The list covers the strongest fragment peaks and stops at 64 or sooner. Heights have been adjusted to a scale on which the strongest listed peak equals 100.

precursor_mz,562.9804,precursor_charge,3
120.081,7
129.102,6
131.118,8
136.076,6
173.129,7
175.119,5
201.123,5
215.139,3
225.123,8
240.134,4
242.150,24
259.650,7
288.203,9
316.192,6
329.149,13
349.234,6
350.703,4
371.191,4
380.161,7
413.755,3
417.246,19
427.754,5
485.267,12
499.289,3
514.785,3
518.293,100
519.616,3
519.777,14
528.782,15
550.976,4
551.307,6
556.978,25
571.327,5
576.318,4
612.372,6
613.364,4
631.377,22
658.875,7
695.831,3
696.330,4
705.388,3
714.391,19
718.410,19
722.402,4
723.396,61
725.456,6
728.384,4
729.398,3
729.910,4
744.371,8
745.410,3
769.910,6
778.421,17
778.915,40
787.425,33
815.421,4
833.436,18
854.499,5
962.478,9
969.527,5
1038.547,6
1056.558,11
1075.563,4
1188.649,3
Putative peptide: IQEKLLEDSLTELR
Confidence in the match: near certain
Other contenders: none in contention
PTMs: none | Error: -0.4 ppm | Residues the ladder does not order: none
Peak identities: 518.293 is y4 | 723.396 is y12++ | 778.915 is y13-NH3++ | 787.425 is y13++ | 556.978 is parent-H2O+++ | 242.150 is b2 | 631.377 is y5 | 718.410 is y6 | 417.246 is y3 | 714.391 is y12-H2O++ | 833.436 is y7 | 778.421 is y13-H2O++ | 528.782 is b9++ | 519.777 is b9-H2O++ | 485.267 is b8++ | 1056.558 is b9 | 288.203 is y2 | 962.478 is y8 | 225.123 is b2-NH3 | 658.875 is y11++ | 173.129 is int(SL-CO) | 259.650 is y4++ | 612.372 is b5 | 316.192 is y5++ | 725.456 is b6 | 1038.547 is b9-H2O | 969.527 is b8 | 201.123 is int(SL) | 427.754 is b7++ | 175.119 is y1 | 854.499 is b7 | 350.703 is y6-H2O++ | 1075.563 is y9 | 576.318 is b10-H2O++ | 613.364 is y5-H2O | 815.421 is y7-H2O | 371.191 is b3 | 1188.649 is y10 | 215.139 is int(LT) | 499.289 is b4

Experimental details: Sample details: run type: standard. Which fragmentation method? HCD. Sample: chemically synthesised peptides.